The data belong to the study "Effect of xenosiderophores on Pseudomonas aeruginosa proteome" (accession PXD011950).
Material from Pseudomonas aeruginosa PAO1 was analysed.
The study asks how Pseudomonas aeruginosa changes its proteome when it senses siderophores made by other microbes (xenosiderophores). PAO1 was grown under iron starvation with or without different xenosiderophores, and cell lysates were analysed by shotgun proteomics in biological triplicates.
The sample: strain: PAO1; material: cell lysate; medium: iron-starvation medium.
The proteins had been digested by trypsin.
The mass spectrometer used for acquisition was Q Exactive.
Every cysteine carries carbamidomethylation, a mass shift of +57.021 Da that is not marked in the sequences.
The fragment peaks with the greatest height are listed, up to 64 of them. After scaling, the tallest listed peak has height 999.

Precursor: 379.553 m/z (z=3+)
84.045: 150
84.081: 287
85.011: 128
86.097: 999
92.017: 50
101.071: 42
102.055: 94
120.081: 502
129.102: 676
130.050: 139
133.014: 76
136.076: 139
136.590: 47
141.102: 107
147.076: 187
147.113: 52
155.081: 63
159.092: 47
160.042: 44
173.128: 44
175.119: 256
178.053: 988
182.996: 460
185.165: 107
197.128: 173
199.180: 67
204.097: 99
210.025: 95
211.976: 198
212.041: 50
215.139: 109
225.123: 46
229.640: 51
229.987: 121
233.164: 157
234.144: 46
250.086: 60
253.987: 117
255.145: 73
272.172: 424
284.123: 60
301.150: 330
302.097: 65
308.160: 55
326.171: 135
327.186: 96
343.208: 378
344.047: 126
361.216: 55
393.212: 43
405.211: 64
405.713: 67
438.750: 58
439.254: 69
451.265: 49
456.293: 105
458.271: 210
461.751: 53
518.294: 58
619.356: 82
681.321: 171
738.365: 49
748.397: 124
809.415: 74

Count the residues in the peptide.
Residues: 9.

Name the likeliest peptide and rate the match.
FIKEYLAPR 0.99

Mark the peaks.
84.045: imm. E-H2O
84.081: imm. K-NH3
86.097: imm. L/I
102.055: imm. E
120.081: imm. F
136.076: imm. Y
136.590: y2²⁺
175.119: y1
233.164: a2
255.145: y2-NH3
272.172: y2
343.208: y3
438.750: y7²⁺
456.293: y4
518.294: b4
619.356: y5
748.397: y6

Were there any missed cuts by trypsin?
Missed sites: 1, after K3.

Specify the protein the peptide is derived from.
PrkA AAA domain-containing protein (PA0588, Q9I5U9), residues 466 to 474.